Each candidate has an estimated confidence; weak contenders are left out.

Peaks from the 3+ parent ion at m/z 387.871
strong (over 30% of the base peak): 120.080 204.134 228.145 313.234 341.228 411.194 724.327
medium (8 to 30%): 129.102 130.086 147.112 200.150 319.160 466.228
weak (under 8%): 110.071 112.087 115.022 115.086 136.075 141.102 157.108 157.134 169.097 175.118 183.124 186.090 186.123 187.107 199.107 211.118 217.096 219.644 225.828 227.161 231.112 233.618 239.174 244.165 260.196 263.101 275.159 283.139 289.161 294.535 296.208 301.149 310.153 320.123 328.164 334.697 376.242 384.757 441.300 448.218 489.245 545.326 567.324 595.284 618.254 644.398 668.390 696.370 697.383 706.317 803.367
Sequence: RALPEFFN(-nh3)GK
Confidence in the match: 75%
Observed mass: 1160.591 Da
Annotated peaks:
112.087: R-NH3 immonium
120.080: F immonium
129.102: y_1-H2O
130.086: y_1-NH3
147.112: y_1
186.123: y_2-H2O
187.107: y_2-NH3
200.150: a_2
204.134: y_2
211.118: b_2-NH3
219.644: b_4²⁺
228.145: b_2
275.159: b_5-H2O²⁺
283.139: y_3-H2O
301.149: y_3
313.234: a_3
341.228: b_3
411.194: y_7²⁺
448.218: y_4
567.324: b_5
595.284: y_5
618.254: internal PEFFN(-nh3)
706.317: y_6-H2O
724.327: y_6
803.367: y_7-H2O

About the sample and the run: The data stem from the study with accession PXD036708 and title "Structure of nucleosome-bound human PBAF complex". Sample origin: Homo sapiens. Sample conditions: strain: Expi293F; material: purified recombinant PBAF complex bound to acetylated nucleosome; treatment: DSS cross-linking with ADP-BeF3. Cleavage enzyme: trypsin. The mass spectrometer used was Q Exactive, with HCD as the fragmentation method.